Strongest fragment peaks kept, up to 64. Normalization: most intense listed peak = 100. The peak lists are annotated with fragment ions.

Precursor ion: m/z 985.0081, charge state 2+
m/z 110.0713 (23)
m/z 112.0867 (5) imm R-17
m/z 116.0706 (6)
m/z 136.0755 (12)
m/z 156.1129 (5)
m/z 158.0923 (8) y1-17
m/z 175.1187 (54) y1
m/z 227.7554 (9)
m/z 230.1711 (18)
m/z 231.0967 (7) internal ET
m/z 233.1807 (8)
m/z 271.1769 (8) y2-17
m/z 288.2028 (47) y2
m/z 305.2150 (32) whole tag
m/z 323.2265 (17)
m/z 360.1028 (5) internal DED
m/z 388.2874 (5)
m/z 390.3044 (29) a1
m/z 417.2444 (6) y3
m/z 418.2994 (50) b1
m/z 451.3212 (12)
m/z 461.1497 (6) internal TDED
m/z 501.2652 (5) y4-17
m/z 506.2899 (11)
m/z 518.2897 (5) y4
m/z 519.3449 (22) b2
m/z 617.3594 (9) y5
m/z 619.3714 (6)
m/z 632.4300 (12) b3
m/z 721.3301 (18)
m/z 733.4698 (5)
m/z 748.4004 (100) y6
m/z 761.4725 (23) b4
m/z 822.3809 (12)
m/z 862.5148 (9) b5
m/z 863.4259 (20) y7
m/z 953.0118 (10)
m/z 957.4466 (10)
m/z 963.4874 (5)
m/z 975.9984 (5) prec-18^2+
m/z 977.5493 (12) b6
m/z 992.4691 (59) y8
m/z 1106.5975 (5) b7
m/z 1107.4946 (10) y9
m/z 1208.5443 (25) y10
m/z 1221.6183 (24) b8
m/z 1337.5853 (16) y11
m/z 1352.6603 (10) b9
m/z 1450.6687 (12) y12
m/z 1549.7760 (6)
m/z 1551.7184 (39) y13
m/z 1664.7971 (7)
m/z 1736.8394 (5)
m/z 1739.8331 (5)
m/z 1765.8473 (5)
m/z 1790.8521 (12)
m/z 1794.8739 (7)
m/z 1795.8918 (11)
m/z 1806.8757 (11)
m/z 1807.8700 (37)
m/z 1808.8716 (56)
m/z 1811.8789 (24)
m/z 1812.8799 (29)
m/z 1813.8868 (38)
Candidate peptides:
* (tmtpro)-ITLETDEDMVTEIR (99%)
PTMs: a TMTpro tag on the N-terminus
Theoretical neutral mass: 1968.0046 Da
Cleavages seen: 13 of 13
From protein: Splicing factor 3B subunit 3 (SF3B3, Q15393)
Protein's organism: Homo sapiens
Stretches of unproven order: none

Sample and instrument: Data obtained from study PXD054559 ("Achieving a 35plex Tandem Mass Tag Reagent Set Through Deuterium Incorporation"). The sample was prepared from Homo sapiens. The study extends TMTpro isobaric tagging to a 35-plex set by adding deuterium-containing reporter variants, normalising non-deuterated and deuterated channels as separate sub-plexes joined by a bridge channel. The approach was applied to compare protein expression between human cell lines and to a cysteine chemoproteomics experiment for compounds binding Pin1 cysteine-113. The sample: material: cells. Protease: trypsin. Fragmentation by HCD.